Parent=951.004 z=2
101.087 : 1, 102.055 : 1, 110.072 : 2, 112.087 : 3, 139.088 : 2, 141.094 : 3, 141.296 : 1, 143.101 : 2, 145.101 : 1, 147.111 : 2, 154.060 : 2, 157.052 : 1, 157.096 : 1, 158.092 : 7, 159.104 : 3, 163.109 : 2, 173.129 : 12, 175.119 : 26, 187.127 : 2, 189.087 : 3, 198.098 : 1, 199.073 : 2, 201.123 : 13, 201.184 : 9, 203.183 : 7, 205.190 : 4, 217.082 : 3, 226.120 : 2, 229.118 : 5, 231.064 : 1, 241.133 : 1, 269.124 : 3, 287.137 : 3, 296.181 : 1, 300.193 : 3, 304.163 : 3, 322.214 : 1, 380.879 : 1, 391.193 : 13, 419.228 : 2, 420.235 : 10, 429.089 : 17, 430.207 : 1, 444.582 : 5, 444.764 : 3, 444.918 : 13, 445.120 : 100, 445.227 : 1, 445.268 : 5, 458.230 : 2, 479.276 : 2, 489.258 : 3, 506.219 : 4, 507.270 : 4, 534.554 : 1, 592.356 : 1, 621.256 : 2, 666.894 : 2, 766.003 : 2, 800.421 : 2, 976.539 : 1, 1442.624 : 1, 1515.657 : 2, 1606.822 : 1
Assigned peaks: y1 175.119; y2 304.163; y3 391.193; y4 506.219; y5 621.256; b1 420.235; b2 507.270; y1-NH3 158.092; y2-NH3 287.137; b2-H2O 489.258; a2 479.276; a3 592.356; imm E 102.055; imm R-NH3 112.087
Best match: [iTRAQ8plex]-DSIK[iTRAQ8plex]LDDDSER [99%]
PTMs: an iTRAQ 8-plex tag on the N-terminus and an iTRAQ 8-plex tag on K4
Chemical formula: C65[13C]14H133N21[15N]2O30
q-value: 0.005
Source protein: Cullin-associated NEDD8-dissociated protein 1 (Cand1, P97536)
Position in protein: 37-47
Precursor neutral mass: 1899.993 Da

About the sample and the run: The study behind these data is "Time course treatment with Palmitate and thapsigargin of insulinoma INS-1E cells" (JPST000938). This one is from Rattus rattus. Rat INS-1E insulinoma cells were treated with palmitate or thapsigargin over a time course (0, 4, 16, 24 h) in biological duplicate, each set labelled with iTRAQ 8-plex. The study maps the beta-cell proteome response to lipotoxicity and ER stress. Sample details: material: INS-1E insulinoma cells; strain: INS-1E. Digestion protease: trypsin. Measured on LTQ Orbitrap Velos (HCD).